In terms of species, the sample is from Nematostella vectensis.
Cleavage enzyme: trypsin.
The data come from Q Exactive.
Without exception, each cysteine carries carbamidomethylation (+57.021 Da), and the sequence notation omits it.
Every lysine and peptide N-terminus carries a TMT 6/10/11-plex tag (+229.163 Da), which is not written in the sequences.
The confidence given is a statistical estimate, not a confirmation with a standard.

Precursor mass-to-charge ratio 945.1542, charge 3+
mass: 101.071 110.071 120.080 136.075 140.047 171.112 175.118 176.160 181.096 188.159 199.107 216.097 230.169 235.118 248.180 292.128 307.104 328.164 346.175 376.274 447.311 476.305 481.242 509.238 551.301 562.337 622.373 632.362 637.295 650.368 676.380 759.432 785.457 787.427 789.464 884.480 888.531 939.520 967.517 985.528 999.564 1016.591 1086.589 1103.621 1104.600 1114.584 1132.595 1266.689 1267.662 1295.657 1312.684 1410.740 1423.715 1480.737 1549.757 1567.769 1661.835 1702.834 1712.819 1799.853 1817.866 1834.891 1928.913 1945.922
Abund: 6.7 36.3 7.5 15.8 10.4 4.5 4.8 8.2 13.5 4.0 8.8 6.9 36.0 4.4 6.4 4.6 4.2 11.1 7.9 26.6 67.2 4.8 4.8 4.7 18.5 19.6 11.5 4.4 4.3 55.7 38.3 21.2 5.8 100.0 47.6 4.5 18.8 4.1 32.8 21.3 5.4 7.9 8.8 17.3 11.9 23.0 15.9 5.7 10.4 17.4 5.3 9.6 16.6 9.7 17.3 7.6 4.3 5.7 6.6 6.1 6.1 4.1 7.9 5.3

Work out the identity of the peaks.
mz,ion
376.274,y1 +K
447.311,y2 +A
562.337,y3 +D
676.380,y4 +N
789.464,y5 +L
888.531,y6 +V
1016.591,y7 +Q
1103.621,y8 +S
1266.689,y9 +Y
1410.740,y11 +GS
551.301,b3 +YGT
650.368,b4 +V
787.427,b5 +H
884.480,b6 +P
985.528,b7 +T
1132.595,b8 +F
1295.657,b9 +Y
1423.715,b10 +Q
1480.737,b11 +G
1567.769,b12 +S
1817.866,b14 +YS
1945.922,b15 +Q
999.564,y7-NH3
1086.589,y8-NH3
632.362,b4-H2O
967.517,b7-H2O
1114.584,b8-H2O
1549.757,b12-H2O
1712.819,b13-H2O
1799.853,b14-H2O
622.373,a4
759.432,a5
1104.600,a8
1267.662,a9
171.112,PT-CO internal
181.096,PT-H2O internal
199.107,PT internal
216.097,SQ internal
235.118,HP internal
292.128,YQ internal
328.164,PTF-H2O internal
346.175,PTF internal
509.238,PTFY internal
637.295,PTFYQ internal
101.071,Imm-Q
110.071,Imm-H
120.080,Imm-F
136.075,Imm-Y
230.169,intact tag

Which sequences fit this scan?
YGTVHPTFYQGSYSQVLNDAK
Conf.: near certain, 99%
Alternatives: none found

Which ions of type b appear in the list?
b3, b4, b5, b6, b7, b8, b9, b10, b11, b12, b14 and b15.